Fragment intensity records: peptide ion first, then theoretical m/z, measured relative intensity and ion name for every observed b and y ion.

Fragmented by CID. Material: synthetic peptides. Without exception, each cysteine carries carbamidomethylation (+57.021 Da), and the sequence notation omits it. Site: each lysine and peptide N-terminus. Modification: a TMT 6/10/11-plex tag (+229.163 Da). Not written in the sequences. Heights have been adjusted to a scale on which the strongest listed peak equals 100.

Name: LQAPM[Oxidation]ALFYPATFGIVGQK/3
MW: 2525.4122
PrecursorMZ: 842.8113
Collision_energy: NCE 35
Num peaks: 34
330.716 1 y4(2+)
343.254 10 b1
376.276 45 y1
415.768 4 y6(2+)
471.313 4 b2
489.303 4 y7(2+)
504.334 43 y2
539.827 6 y8(2+)
542.350 8 b3
561.356 100 y3
575.345 4 y9(2+)
623.871 23 y10(2+)
639.403 2 b4
660.424 49 y4
705.403 17 y11(2+)
773.508 12 y5
778.937 13 y12(2+)
786.438 15 b5
830.530 41 y6
857.475 10 b6
870.998 7 y14(2+)
970.559 17 b7
977.598 8 y7
1078.646 3 y8
1092.590 5 y18(2+)
1117.628 37 b8
1149.683 5 y9
1246.736 16 y10
1280.691 46 b9
1409.799 2 y11
1448.781 4 b11
1549.829 1 b12
1556.867 1 y12
1696.897 1 b13

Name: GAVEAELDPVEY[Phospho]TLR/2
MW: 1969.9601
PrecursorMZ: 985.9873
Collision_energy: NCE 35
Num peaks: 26
358.229 4 b2
457.297 6 b3
586.340 9 b4
593.281 1 y9(2+)
632.280 6 y4
657.377 6 b5
693.321 2 y11(2+)
757.842 11 y12(2+)
761.323 5 y5
786.419 16 b6
807.377 2 y13(2+)
860.391 4 y6
899.504 15 b7
957.444 100 y7
1014.531 63 b8
1072.471 7 y8
1111.583 3 b9
1185.555 10 y9
1210.652 3 b10
1314.598 2 y10
1339.694 4 b11
1385.635 5 y11
1514.677 6 y12
1613.746 1 y13
1684.783 1 y14
1796.856 4 b14

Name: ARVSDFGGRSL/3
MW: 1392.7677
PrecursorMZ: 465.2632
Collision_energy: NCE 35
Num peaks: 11
229.158 4 b2(2+)
318.677 2 y6(2+)
322.208 4 b4(2+)
379.722 100 b5(2+)
432.257 4 y4
453.256 5 b6(2+)
481.766 2 b7(2+)
489.278 14 y5
510.277 5 b8(2+)
636.346 40 y6
751.373 2 y7

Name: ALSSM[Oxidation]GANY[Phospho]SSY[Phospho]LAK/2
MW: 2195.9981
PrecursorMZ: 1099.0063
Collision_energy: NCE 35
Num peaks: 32
376.276 74 y1
414.291 86 b2
447.313 43 y2
501.323 42 b3
560.397 55 y3
588.355 39 b4
610.764 2 y7(2+)
667.785 3 y8(2+)
731.815 2 y10(2+)
735.391 48 b5
792.412 27 b6
803.427 24 y4
805.332 3 y11(2+)
848.848 1 y12(2+)
863.449 34 b7
890.459 27 y5
892.364 10 y13(2+)
948.906 9 y14(2+)
977.492 100 y6
1220.522 72 y7
1307.554 18 b10
1334.563 44 y8
1394.586 4 b11
1405.600 21 y9
1462.622 83 y10
1609.657 14 y11
1637.616 6 b12
1696.689 22 y12
1750.700 18 b13
1783.721 29 y13
1821.737 38 b14
1896.805 18 y14

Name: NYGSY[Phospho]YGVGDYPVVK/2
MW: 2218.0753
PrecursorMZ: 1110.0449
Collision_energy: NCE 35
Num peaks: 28
344.213 5 b1
376.276 25 y1
475.344 17 y2
507.276 8 b2
564.298 6 b3
574.413 3 y3
651.330 4 b4
671.465 38 y4
834.529 100 y5
894.360 5 b5
938.442 2 y14(2+)
949.556 7 y6
1006.577 27 y7
1057.423 15 b6
1114.444 2 b7
1162.667 12 y9
1213.513 19 b8
1270.534 5 b9
1325.730 7 y10
1385.561 64 b10
1548.625 19 b11
1568.760 2 y11
1645.677 1 b12
1655.792 2 y12
1712.813 6 y13
1744.746 5 b13
1843.814 10 b14
1875.877 2 y14